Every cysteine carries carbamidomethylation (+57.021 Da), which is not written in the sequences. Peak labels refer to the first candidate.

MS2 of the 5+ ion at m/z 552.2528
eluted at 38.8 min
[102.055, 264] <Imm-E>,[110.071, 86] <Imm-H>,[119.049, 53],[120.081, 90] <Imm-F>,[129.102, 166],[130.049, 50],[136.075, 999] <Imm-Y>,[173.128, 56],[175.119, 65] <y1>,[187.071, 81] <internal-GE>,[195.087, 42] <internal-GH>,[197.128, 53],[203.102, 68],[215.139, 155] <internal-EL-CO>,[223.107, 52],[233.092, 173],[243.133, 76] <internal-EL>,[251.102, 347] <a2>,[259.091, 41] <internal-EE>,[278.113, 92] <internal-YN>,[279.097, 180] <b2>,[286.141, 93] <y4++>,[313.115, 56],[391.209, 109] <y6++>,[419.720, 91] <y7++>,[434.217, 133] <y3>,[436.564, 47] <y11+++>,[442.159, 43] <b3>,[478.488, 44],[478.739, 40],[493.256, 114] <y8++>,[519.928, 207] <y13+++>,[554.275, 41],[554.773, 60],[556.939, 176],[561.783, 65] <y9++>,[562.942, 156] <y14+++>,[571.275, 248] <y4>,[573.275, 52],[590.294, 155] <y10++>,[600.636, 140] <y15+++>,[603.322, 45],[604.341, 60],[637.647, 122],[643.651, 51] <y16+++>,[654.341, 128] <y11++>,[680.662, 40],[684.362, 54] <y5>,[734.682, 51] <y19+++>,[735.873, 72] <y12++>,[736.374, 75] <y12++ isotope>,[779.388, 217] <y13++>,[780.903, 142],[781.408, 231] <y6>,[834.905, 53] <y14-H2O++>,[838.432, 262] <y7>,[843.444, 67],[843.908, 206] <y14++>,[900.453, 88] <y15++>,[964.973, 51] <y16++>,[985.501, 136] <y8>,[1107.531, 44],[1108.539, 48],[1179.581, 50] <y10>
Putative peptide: YDYNSGEELESYKGHFGPIHCVR
Posterior probability: 99%
Mods: only the fixed ones | Chemical formula: C122H173N33O39S | Theoretical neutral mass: 2756.2289 Da | Precursor mass error: -0.5 ppm | From protein: Serine-threonine kinase receptor-associated protein (STRAP, Q9Y3F4) | Observed mass: 2756.228 Da

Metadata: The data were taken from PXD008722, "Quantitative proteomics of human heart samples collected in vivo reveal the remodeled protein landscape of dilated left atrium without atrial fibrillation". Origin (species): Homo sapiens. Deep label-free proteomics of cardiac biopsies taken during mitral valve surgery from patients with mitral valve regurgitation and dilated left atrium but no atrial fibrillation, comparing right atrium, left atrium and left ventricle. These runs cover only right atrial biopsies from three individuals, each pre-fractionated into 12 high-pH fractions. Recorded for this sample: material: right atrium biopsy; clinical group: mitral valve regurgitation; fraction: 3. Proteins were cut into peptides with trypsin. Which instrument and fragmentation? Q Exactive and HCD.